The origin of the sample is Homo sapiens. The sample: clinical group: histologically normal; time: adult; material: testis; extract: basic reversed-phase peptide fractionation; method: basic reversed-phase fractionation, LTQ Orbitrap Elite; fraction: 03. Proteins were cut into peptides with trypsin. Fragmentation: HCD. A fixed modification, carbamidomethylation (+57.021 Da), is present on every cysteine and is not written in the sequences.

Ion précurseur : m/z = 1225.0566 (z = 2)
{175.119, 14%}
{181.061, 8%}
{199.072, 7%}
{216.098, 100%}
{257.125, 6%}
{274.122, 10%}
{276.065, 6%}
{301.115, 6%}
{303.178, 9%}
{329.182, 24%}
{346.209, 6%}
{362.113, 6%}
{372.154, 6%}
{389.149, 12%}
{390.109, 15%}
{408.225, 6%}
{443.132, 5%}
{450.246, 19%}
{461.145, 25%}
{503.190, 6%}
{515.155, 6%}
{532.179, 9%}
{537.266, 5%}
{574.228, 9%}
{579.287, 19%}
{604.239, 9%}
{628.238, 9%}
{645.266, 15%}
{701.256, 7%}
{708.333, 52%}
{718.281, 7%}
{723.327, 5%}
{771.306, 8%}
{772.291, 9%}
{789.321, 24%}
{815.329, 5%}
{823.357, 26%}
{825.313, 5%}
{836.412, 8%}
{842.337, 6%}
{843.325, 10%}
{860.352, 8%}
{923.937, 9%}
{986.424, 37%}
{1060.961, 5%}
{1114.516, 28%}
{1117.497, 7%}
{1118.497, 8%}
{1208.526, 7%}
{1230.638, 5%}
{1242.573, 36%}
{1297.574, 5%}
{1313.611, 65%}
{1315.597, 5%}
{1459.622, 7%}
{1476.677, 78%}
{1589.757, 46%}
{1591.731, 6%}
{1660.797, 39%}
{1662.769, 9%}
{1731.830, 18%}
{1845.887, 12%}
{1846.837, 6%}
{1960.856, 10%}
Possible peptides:
* SQICDNAALYAQKYDEEFQR, very strong
PTMs: only the fixed ones
Chemical formula: C105H157N29O37S
Monoisotopic mass: 2448.1016 Da
Mass error: -1.2 ppm
Share of listed intensity explained: 81%
Bonds covered: 17 of 19
Explained peaks:
mz,ion
216.098,b2
1476.677,y11
1313.611,y10
708.333,y5
1589.757,y12
1660.797,y13
986.424,y7
1242.573,y9
1114.516,y8
823.357,y6
461.145,internal CDNA
329.182,b3
789.321,b7
579.287,y4
450.246,y3
1731.830,y14
390.109,internal CDN
175.119,y1
389.149,internal ICD
1845.887,y15
274.122,internal IC
843.325,b8-17
303.178,y2
772.291,b7-17
604.239,b5
860.352,b8
1118.497,b10-18
771.306,b7-18
701.256,b6-17
718.281,b6
199.072,b2-17
301.115,internal DNA
257.125,internal NAA
372.154,internal DNAA
503.190,internal ICDN
276.065,internal CD
1060.961,y17^2